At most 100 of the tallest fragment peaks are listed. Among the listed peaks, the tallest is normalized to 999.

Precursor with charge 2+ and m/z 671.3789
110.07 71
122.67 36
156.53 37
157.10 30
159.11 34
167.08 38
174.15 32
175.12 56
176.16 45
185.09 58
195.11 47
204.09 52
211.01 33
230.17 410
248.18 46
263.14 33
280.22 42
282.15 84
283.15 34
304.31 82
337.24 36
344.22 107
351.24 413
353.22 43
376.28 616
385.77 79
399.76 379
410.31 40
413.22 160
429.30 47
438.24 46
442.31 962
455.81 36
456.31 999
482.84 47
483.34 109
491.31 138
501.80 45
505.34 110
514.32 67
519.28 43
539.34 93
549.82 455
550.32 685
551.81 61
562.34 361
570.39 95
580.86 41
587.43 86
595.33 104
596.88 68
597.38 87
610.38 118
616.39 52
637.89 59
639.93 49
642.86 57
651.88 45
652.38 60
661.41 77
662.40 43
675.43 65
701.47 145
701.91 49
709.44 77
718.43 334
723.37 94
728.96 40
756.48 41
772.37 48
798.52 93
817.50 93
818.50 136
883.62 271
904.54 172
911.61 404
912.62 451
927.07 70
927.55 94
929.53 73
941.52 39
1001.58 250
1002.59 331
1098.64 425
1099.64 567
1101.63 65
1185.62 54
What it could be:
- [TMT6plex]-NILPFDHTR [probable, 85%]
- none of these [unlikely, 15%]
Modifications: a TMT 6/10/11-plex tag on the N-terminus
Chemical formula: C58[13C]4H97N16[15N]O16
Calculated mass: 1340.7404 Da
Intensity explained: 8%
Observed mass: 1340.743 Da
Peak assignments: 110.07 imm(H) | 175.12 y1 | 230.17 cleaved tag | 344.22 b1 | 413.22 y3 | 429.30 a2 | 570.39 b3 | 772.37 y6 | 929.53 b6
Likely interfering peptide: [TMT6plex]-K[TMT6plex]NPLPPSVGVADK[TMT6plex] (3+), giving 376.28 y1 | 491.31 y2 | 562.34 y3 | 661.41 y4 | 701.47 b2 | 718.43 y5 | 798.52 b3 | 817.50 y6 | 904.54 y7 | 911.61 b4 | 1098.64 y9

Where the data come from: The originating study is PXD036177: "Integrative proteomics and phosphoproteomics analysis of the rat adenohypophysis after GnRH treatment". Organism: Rattus norvegicus. Sample details: material: adenohypophysis; multiplexed conditions: negative control and GnRH (gonadorelin) treated. Digestion: trypsin. These are HCD spectra acquired on Q Exactive HF.